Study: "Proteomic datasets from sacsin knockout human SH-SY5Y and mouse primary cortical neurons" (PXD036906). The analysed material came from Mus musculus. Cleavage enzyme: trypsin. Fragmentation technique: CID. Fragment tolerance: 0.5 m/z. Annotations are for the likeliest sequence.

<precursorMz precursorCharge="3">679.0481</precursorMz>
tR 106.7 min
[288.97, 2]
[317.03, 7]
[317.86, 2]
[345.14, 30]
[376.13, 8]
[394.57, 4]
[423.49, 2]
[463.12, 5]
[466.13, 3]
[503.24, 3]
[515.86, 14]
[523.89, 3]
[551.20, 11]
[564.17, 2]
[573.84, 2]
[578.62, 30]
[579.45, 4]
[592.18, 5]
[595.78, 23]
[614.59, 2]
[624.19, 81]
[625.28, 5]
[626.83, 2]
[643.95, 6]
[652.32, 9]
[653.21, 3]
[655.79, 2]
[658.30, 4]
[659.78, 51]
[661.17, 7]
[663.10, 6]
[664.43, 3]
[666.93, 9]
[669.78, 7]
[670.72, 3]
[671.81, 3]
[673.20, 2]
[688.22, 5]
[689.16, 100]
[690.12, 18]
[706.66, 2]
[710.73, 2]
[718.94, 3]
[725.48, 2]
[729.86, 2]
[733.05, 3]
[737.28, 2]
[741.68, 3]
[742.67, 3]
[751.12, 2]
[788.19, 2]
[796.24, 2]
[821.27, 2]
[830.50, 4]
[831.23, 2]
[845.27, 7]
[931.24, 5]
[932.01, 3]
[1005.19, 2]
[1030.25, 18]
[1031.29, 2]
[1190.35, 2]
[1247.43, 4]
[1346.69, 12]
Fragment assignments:
m/z 376.13: y1 +K(tmt)
m/z 463.12: y2 +S
m/z 592.18: y3 +E
m/z 689.16: y4 +P
m/z 345.14: y4++
m/z 788.19: y5 +V
m/z 394.57: y5++
m/z 845.27: y6 +G
m/z 1005.19: y7 +C(cam)
m/z 503.24: y7++
m/z 931.24: b7
m/z 466.13: b7++
m/z 1030.25: b8 +V
m/z 515.86: b8++
m/z 595.78: b9++ +C(cam)
m/z 1247.43: b10 +G
m/z 624.19: b10++
m/z 1346.69: b11 +V
m/z 830.50: b14++ +PES
m/z 690.12: y4 isotope
m/z 1031.29: b8 isotope
Ranking:
1. (tmt)-VVDGIFAVC(cam)GVPESK(tmt) [99%]
Mods: a TMT 6/10/11-plex tag on the N-terminus, carbamidomethylation on C9 and a TMT 6/10/11-plex tag on K15 | Elemental formula: C86[13C]8H153N19[15N]2O26S | Theoretical neutral mass: 2034.1225 Da | Share of listed intensity explained: 60% | Species: Mus musculus | Neutral mass: 2034.122 Da | Order not shown by the fragments: V1-A7